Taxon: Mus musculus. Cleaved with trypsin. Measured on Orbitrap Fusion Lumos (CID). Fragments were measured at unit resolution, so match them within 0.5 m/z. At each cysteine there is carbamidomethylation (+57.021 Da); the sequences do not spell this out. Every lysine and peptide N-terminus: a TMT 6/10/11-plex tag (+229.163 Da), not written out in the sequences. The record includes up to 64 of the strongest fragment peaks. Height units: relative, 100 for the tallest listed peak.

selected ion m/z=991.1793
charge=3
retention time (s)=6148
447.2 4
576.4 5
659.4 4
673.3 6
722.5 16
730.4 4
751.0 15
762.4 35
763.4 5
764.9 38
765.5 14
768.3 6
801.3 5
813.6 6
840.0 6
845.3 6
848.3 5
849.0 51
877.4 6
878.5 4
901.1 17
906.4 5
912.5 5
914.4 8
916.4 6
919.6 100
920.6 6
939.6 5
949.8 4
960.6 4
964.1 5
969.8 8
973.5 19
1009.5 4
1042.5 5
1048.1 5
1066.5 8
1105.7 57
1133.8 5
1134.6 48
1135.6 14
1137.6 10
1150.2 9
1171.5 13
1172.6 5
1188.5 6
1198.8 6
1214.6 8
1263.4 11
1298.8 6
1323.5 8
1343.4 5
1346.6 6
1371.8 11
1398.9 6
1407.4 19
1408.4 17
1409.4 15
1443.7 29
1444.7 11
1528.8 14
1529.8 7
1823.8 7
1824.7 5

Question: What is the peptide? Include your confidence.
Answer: GPCEGAIQEKPPDGSLDGEEAK
Estimated probability: 0.99

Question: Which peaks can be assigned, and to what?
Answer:
- 447.2: y2
- 576.4: y3
- 762.4: y5
- 877.4: y6
- 1134.6: y9
- 1346.6: y11
- 1443.7: y12
- 722.5: y12++
- 901.1: y13++
- 1150.2: y18++
- 1214.6: y19++
- 1343.4: y21++
- 673.3: b4
- 730.4: b5
- 801.3: b6
- 914.4: b7
- 1042.5: b8
- 1171.5: b9
- 1528.8: b10
- 764.9: b10++
- 813.6: b11++
- 919.6: b13++
- 1048.1: b16++
- 1105.7: b17++
- 1198.8: b19++
- 1263.4: b20++
- 1298.8: b21++
- 973.5: y7-NH3
- 763.4: y5 isotope
- 1135.6: y9 isotope
- 1172.6: b9 isotope
- 1444.7: y12 isotope
- 1529.8: b10 isotope